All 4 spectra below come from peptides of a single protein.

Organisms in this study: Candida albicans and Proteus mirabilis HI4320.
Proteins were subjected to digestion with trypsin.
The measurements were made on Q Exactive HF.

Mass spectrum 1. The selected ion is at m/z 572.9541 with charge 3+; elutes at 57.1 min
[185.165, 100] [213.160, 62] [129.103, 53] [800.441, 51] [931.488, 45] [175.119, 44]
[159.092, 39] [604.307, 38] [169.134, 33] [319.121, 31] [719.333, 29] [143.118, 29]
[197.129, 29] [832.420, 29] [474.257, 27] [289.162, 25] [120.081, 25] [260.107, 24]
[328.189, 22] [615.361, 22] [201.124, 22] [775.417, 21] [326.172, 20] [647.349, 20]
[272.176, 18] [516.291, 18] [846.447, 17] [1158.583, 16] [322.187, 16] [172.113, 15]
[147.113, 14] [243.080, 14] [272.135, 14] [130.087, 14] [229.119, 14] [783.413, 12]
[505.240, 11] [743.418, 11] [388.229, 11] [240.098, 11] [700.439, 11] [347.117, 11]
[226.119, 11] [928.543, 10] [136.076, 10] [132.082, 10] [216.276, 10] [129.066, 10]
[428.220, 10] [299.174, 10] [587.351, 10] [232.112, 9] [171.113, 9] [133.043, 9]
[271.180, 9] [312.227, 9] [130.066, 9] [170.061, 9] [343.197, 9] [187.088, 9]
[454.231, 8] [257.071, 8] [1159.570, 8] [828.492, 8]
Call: VC(cam)WLDDKGQVQVNR (99%)
Explained peaks: 133.04 imm(C(cam)), 159.09 imm(W), 175.12 y1, 232.11 a2, 260.11 b2, 272.14 y2-NH3, 289.16 y2, 388.23 y3, 516.29 y4, 615.36 y5, 743.42 y6, 783.41 y7-NH3, 800.44 y7, 928.54 y8, 1158.58 y10
Another precursor seems to contribute: GLQAGAPVEFR (2+), giving 171.11 b2, 299.17 b3, 322.19 y2, 647.35 y5, 775.42 y7, 846.45 y8

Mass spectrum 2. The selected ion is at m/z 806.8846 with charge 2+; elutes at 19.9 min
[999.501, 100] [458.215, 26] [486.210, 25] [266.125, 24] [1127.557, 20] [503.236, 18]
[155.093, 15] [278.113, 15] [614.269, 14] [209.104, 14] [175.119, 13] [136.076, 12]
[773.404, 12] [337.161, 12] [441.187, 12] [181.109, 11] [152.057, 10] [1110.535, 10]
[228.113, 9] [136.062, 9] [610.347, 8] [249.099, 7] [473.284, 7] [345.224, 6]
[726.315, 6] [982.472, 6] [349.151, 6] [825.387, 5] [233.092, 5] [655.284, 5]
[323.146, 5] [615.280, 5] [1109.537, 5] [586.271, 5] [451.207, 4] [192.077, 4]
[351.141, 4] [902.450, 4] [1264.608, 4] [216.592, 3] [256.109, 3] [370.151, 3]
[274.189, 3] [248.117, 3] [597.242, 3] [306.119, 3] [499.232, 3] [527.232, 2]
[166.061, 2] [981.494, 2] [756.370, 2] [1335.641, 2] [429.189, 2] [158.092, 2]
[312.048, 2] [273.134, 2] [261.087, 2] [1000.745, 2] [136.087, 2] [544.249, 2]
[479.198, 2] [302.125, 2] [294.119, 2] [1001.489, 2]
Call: YNAHQPEYHQAVR (99%)
Explained peaks: 136.08 imm(Y), 158.09 y1-NH3, 175.12 y1, 181.11 internal-AH-CO, 209.10 internal-AH, 261.09 b2-NH3, 266.13 internal-HQ, 274.19 y2, 278.11 b2, 323.15 internal-NAH, 337.16 internal-AHQ, 345.22 y3, 349.15 b3, 429.19 internal-YHQ, 451.21 internal-NAHQ, 458.22 a4, 473.28 y4, 486.21 b4, 586.27 a5, 597.24 b5-NH3, 610.35 y5, 614.27 b5, 655.28 internal-PEYHQ, 726.32 internal-PEYHQA, 756.37 y6-NH3, 773.40 y6, 902.45 y7, 981.49 y8-H2O, 982.47 y8-NH3, 999.50 y8, 1109.54 y9-H2O, 1110.54 y9-NH3, 1127.56 y9, 1264.61 y10

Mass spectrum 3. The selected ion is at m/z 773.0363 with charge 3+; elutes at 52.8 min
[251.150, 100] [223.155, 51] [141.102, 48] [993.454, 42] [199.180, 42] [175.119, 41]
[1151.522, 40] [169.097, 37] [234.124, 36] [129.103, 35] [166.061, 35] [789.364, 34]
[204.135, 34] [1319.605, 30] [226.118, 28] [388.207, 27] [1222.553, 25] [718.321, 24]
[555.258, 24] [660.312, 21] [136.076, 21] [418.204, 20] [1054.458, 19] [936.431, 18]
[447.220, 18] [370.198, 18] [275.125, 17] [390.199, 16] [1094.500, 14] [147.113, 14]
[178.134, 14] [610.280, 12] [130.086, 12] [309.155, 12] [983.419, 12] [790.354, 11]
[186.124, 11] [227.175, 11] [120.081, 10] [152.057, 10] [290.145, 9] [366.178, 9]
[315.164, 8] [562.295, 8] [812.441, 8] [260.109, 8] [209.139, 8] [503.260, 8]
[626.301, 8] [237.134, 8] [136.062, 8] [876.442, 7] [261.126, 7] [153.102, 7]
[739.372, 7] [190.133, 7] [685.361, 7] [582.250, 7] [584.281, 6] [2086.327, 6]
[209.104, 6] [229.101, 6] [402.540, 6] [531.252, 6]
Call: LHHIM(ox)LDIHHAC(cam)VNYGGEGK (99%)
Explained peaks: 129.10 y1-H2O, 130.09 y1-NH3, 136.08 imm(Y), 147.11 y1, 186.12 y2-H2O, 204.14 y2, 223.16 a2, 251.15 b2, 315.16 y3-H2O, 366.18 internal-DIH, 370.20 b3-H2O, 388.21 b3, 390.20 y4, 447.22 y5, 610.28 y6, 812.44 b7-CH4SO, 876.44 b7, 983.42 y9, 1054.46 y10
Another precursor seems to contribute: LIPAGTGFAYHQDR (2+), giving 175.12 y1, 227.18 b2, 290.15 y2, 418.20 y3, 718.32 y5, 789.36 y6, 936.43 y7, 993.45 y8, 1094.50 y9, 1151.52 y10, 1222.55 y11, 1319.61 y12

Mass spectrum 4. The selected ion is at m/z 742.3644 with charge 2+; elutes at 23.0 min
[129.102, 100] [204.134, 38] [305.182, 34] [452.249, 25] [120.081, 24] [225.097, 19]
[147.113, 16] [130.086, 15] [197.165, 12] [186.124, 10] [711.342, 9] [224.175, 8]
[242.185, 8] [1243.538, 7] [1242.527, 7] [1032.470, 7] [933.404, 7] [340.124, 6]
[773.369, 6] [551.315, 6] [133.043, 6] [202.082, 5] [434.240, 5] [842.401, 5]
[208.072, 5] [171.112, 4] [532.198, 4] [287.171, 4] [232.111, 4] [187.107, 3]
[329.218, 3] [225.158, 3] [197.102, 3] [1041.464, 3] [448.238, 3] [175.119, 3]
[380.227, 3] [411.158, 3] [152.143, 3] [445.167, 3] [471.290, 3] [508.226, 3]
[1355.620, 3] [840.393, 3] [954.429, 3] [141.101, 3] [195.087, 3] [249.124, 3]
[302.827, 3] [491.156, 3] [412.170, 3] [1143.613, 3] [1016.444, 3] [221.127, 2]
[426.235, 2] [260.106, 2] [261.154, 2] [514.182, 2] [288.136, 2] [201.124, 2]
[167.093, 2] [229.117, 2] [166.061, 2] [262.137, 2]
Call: KLSNSNEC(cam)VFTGK (99%)
Explained peaks: 120.08 imm(F), 129.10 y1-H2O, 130.09 y1-NH3, 133.04 imm(C(cam)), 147.11 y1, 186.12 y2-H2O, 187.11 y2-NH3, 201.12 internal-LS, 202.08 internal-SN, 204.13 y2, 221.13 internal-FT-CO, 224.18 b2-H2O, 225.16 b2-NH3, 232.11 internal-C(cam)V-CO, 242.19 b2, 249.12 internal-FT, 260.11 internal-C(cam)V, 287.17 y3-H2O, 305.18 y3, 329.22 b3, 426.24 b4-NH3, 434.24 y4-H2O, 445.17 internal-NSNE, 452.25 y4, 491.16 internal-SNEC(cam), 508.23 b9-NH3 2+, 551.32 y5, 711.34 y6, 773.37 b7, 840.39 y7, 933.40 b8, 954.43 y8, 1032.47 b9, 1041.46 y9, 1242.53 y11, 1243.54 y11 isotope, 1355.62 y12

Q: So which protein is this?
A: Glutamate dehydrogenase (gdhA, B4F018, Proteus mirabilis).

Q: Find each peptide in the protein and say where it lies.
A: YNAHQPEYHQAVR (17-29), VCWLDDKGQVQVNR (65-78), KLSNSNECVFTGK (185-197), LHHIMLDIHHACVNYGGEGK (401-420).

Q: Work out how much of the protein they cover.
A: Covered residues: 60/446 (13%).